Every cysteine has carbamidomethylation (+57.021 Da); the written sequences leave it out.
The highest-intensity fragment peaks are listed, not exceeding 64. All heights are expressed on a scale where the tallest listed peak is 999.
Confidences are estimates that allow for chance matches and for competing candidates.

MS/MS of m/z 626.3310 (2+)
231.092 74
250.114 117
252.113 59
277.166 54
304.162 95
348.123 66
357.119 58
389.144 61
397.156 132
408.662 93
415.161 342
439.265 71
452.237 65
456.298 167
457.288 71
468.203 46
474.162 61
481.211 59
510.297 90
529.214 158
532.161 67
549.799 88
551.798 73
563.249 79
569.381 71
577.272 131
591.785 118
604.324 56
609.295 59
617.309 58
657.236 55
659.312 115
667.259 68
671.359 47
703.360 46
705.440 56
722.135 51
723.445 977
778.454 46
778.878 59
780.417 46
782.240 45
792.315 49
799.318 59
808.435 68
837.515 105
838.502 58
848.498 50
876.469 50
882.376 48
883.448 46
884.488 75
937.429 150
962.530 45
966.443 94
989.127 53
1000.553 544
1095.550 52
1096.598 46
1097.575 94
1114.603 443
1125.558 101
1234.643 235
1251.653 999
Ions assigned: 456.298 y4, 569.381 y5 +L, 723.445 y7 +PG, 1000.553 y9 +YN, 1114.603 y10 +N, 252.113 b2 +HN, 529.214 b4 +YN, 439.265 y4-NH3, 1097.575 y10-NH3, 397.156 b3-H2O, 1251.653 p
Ranking:
- HNYNPGLPALR 99%
Mods: none | Chemical formula: C56H86N18O15 | Share of listed intensity explained: 48% | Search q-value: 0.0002 | Protein: Cilia- and flagella-associated protein 107 (Cfap107, Q4KKZ1) | Organism: Mus musculus | Stretches of unproven order: Y3-N4, P5-G6, P8-R11

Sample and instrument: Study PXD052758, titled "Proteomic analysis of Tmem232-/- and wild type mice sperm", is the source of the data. Sample species: Mus musculus. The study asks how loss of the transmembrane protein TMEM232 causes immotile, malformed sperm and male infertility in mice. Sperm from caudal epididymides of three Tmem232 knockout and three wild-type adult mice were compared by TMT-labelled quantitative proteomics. Sample conditions: material: sperm from caudal epididymis; time: 8 weeks old; multiplexed genotypes: Tmem232 knockout and wild type. Enzymatic digestion was performed using trypsin. Note that the instrument was timsTOF Pro. Fragments with a clear isotope pattern were recalculated as singly charged ions.